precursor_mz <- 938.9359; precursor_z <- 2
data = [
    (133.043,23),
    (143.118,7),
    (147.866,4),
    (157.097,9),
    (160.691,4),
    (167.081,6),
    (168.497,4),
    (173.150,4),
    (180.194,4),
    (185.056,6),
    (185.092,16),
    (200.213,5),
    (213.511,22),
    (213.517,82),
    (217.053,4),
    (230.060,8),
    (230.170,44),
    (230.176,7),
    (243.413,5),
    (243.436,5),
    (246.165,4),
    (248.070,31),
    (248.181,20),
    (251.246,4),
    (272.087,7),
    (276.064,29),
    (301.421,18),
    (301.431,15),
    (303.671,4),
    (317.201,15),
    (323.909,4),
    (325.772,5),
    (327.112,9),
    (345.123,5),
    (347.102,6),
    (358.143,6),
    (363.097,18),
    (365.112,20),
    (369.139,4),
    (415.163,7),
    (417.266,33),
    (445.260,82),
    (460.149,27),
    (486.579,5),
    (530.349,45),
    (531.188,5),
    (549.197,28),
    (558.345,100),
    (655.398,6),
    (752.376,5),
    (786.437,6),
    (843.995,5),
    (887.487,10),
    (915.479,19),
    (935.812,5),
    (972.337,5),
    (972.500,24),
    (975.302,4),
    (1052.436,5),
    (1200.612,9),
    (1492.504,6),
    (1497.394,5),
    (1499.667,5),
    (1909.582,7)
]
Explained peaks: y3 +C[+57.0215]DA at 365.112 | y5 +PS at 549.197 | b1 +[+229.1629]-S at 317.201 | b2 +Q at 445.260 | b3 +L at 558.345 | b4 +P at 655.398 | b5 +M at 786.437 | b6 +E at 915.479 | b7 +G at 972.500 | b9 +LD at 1200.612 | y3-H2O at 347.102 | y5-H2O at 531.188 | a2 at 417.266 | a3 at 530.349 | a6 at 887.487 | internal-PS-CO at 157.097 | internal-PS-H2O at 167.081 | internal-PS at 185.092 | internal-SC[+57.0215]-H2O at 230.060 | internal-SC[+57.0215] at 248.070 | internal-C[+57.0215]D at 276.064 | internal-PSC[+57.0215]-H2O at 327.112 | internal-PSC[+57.0215] at 345.123 | internal-PME at 358.143 | internal-SC[+57.0215]D at 363.097 | internal-PMEG at 415.163 | internal-PSC[+57.0215]D at 460.149 | C(cam) immonium at 133.043 | intact tag at 230.170
Plausible peptides:
#1 [+229.1629]-SQLPMEGLDQPSC[+57.0215]DA (very high, 99%)
Monoisotopic mass: 1875.8546 Da | Intensity explained: 68% | Bond coverage: 10 of 14 | From protein: Serine/threonine-protein kinase MRCK beta (Cdc42bpb, Q7TT50) | Measured neutral mass: 1875.857 Da

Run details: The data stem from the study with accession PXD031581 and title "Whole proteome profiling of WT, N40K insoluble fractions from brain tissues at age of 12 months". Origin (species): Mus musculus. Enzyme: trypsin. Tandem mass spectra were obtained on Q Exactive HF by means of HCD fragmentation.